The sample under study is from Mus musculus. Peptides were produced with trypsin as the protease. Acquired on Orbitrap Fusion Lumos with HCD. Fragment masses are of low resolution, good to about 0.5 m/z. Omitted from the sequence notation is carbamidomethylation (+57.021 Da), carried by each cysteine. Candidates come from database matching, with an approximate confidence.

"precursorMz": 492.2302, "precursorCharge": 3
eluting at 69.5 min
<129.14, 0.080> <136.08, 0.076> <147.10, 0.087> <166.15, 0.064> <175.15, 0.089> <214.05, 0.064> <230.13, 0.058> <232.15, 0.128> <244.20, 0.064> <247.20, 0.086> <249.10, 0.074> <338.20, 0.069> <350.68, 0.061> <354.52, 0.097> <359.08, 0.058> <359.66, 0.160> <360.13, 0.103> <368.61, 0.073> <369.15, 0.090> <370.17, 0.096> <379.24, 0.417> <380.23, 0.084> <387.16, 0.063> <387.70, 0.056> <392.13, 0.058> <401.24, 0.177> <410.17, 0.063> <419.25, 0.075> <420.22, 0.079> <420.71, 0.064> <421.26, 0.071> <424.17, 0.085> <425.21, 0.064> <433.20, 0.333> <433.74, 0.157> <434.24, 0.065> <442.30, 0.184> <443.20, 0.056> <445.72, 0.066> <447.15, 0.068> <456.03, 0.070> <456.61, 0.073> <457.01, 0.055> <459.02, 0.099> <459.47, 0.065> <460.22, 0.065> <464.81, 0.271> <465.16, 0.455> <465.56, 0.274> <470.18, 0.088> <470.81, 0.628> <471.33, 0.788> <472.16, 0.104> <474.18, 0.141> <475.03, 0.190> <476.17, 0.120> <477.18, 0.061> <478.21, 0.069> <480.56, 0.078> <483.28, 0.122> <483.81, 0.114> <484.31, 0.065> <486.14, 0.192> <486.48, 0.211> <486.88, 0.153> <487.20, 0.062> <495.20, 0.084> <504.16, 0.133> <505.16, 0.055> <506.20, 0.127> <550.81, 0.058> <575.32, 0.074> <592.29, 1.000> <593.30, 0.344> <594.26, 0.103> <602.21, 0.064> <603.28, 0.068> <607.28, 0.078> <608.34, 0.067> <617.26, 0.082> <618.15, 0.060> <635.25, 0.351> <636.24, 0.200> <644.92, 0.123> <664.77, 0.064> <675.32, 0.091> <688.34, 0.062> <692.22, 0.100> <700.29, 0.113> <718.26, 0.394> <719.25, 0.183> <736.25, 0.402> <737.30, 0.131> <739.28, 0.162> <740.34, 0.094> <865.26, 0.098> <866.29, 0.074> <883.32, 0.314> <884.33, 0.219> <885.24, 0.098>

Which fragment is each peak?
592.29  y5
379.24  y3
736.25  b6
718.26  b6-18
635.25  b5
593.30  y5 iso1
433.20  b7-18^2
883.32  b7
884.33  b7 iso1
486.48  p-18^3
442.30  b7^2
719.25  b6-18 iso1
739.28  y6
359.66  b6-18^2
737.30  b6 iso1
232.15  y2
506.20  b4
370.17  y6^2
740.34  y6 iso1
369.15  b6^2
175.15  y1
247.20  y4^2
380.23  y3 iso1
617.26  b5-18
136.08  imm Y
214.05  y2-18
420.71  y7^2

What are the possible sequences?
ERGYETM[Oxidation]VNFGR
Confidence: confident
Other contenders: none

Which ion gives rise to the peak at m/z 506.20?
The annotation at m/z 506.20 is b4, which stands for the first 4 residues (ERGY), charge 1+.

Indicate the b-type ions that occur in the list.
b4, b5, b6 and b7.

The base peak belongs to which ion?
m/z 592.29 is identified as y5, representing the last 5 residues (VNFGR), charge 1+.